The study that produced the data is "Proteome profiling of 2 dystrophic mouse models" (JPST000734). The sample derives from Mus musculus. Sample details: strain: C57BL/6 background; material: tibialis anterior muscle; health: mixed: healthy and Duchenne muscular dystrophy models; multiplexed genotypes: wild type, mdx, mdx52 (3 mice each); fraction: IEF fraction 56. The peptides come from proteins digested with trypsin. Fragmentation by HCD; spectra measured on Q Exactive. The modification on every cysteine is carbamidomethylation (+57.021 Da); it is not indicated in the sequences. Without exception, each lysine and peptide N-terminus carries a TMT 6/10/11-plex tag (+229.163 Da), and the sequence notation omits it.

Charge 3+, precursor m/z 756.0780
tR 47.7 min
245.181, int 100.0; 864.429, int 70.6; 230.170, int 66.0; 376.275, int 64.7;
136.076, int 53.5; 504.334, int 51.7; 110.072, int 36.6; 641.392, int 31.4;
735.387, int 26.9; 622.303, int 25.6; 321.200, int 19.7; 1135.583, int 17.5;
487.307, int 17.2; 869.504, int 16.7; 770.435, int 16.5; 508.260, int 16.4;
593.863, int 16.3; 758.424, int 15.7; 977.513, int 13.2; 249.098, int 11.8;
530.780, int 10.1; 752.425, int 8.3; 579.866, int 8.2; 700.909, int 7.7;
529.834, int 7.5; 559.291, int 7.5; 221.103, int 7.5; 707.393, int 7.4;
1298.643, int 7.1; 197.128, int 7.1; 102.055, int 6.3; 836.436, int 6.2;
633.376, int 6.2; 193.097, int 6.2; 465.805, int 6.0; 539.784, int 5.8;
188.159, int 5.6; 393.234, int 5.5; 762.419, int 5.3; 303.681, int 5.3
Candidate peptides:
1. YDGGLEITGYVVEHQK - 0.99
Formula: C97[13C]8H162N22[15N]2O31
Share of listed intensity explained: 71%
Backbone bonds with an ion: 13 of 15
Protein match: Titin (Ttn, A2ASS6)
Taxon: Mus musculus
Termini: one end was not made by the enzyme
Residues whose order the peaks leave open: T8-G9
Explained peaks:
- 102.055: immonium E
- 110.072: immonium H
- 136.076: immonium Y
- 230.170: tag ion
- 321.200: y(3)^2+
- 376.275: y(1)
- 393.234: b(1)
- 487.307: y(2)-NH3
- 504.334: y(2)
- 508.260: b(2)
- 622.303: b(4)
- 641.392: y(3)
- 707.393: a(5)
- 735.387: b(5)
- 752.425: y(4)-H2O
- 770.435: y(4)
- 836.436: a(6)
- 864.429: b(6)
- 869.504: y(5)
- 977.513: b(7)
- 1135.583: b(9)
- 1298.643: b(10)